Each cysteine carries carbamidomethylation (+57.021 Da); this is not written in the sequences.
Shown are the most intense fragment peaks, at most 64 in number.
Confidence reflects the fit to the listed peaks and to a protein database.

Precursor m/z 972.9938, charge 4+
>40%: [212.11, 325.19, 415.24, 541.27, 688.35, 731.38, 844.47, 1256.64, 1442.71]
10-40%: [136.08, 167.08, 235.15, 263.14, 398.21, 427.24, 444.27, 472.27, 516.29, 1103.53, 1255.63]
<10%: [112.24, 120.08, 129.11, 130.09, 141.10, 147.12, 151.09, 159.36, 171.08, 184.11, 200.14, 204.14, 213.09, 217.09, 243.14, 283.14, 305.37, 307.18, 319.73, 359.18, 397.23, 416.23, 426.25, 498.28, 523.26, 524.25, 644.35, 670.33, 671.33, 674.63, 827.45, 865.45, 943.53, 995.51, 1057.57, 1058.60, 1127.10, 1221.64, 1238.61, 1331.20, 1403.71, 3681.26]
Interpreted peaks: 147.12 -> y1 +K, 204.14 -> y2 +G, 415.24 -> y4 +PN, 516.29 -> y5 +T, 644.35 -> y6 +Q, 731.38 -> y7 +S, 844.47 -> y8 +I, 943.53 -> y9 +V, 472.27 -> y9++, 1057.57 -> y10 +N, 129.11 -> y1-H2O, 130.09 -> y1-NH3, 397.23 -> y4-H2O, 398.21 -> y4-NH3, 498.28 -> y5-H2O, 827.45 -> y8-NH3, 995.51 -> b8-H2O, 120.08 -> immonium F
Rank 1: [Carbamyl]-FFRVHEPGNGFTLTIKTDPNLFPCNVISQTPNGK, probability 0.60
Neutral mass: 3887.946 Da

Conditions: The sample under study is from Homo sapiens. Acquired with HCD fragmentation.